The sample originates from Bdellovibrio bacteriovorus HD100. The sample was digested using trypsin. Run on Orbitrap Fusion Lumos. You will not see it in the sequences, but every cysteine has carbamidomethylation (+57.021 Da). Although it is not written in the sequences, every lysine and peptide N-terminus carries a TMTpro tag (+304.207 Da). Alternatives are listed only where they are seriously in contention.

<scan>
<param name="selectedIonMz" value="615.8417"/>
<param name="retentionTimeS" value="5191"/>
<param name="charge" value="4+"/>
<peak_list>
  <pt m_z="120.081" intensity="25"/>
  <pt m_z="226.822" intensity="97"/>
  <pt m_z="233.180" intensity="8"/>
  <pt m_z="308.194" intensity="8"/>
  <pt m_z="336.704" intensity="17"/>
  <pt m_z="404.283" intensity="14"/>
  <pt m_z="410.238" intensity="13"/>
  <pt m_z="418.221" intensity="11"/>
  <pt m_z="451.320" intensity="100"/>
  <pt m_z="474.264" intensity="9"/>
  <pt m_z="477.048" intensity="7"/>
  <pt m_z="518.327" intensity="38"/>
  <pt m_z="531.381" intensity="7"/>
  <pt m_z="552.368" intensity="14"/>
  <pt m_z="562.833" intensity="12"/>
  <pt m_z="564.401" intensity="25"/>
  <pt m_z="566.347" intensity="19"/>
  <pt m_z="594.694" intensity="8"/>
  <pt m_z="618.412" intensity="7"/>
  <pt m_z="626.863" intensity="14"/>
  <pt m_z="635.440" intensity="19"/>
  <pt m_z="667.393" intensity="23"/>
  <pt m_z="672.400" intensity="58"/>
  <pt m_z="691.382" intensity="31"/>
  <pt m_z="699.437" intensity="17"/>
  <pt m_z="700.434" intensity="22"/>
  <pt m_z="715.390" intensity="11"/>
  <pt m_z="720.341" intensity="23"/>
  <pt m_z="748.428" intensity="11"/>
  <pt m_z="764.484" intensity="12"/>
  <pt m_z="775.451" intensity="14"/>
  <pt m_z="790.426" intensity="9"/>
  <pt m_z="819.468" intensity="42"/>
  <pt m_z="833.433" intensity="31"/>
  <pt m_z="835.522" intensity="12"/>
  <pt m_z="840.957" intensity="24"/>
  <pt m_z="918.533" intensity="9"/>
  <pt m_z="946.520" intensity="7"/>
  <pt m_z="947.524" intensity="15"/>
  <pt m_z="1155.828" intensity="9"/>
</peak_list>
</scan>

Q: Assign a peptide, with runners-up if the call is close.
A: VNPGFVLGADM[Oxidation]GFAEAIK (prob. 99%)

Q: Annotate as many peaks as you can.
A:
120.08 → imm F
404.28 → b1
451.32 → y1
518.33 → b2
564.40 → y2
618.41 → y3-NH3
635.44 → y3
672.40 → b4
764.48 → y4
819.47 → b5
835.52 → y5
918.53 → b6